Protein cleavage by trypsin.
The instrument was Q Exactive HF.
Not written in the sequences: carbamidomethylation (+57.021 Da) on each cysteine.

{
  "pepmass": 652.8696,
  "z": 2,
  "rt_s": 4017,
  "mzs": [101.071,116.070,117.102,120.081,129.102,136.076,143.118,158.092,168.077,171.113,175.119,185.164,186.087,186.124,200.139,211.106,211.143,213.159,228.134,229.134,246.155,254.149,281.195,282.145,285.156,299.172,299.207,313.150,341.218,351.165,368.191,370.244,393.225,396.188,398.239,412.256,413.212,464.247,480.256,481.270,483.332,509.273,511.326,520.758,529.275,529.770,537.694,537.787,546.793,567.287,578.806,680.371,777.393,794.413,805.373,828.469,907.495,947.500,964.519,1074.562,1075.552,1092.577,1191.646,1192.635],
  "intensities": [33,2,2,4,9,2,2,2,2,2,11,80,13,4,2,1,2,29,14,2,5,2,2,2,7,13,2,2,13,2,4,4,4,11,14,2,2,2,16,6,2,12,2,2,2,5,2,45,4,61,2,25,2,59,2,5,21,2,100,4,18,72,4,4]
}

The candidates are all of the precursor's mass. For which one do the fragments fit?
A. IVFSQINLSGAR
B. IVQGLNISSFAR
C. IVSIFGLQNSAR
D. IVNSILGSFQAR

Answer: B, IVQGLNISSFAR. Matching b and y ions: 6 for A, 16 for B, 6 for C and 6 for D.

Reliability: firm, 99%
Annotated peaks:
Q immonium	101.071
F immonium	120.081
int. GL-CO	143.118
y1-NH3+	158.092
int. GL	171.113
y1+	175.119
a2+	185.164
int. QG	186.087
int. VQ-CO	200.139
b2+	213.159
int. VQ	228.134
y2+	246.155
int. VQG	285.156
int. QGL	299.172
b3+	341.218
a4+	370.244
y3+	393.225
b4+	398.239
int. QGLN	413.212
y4+	480.256
a5+	483.332
b5+	511.326
y10-H2O++	537.787
y10++	546.793
y5+	567.287
y6+	680.371
y7-NH3+	777.393
y7+	794.413
y8+	907.495
y9-NH3+	947.500
y9+	964.519
y10-H2O+	1074.562
y10-NH3+	1075.552
y10+	1092.577
y11+	1191.646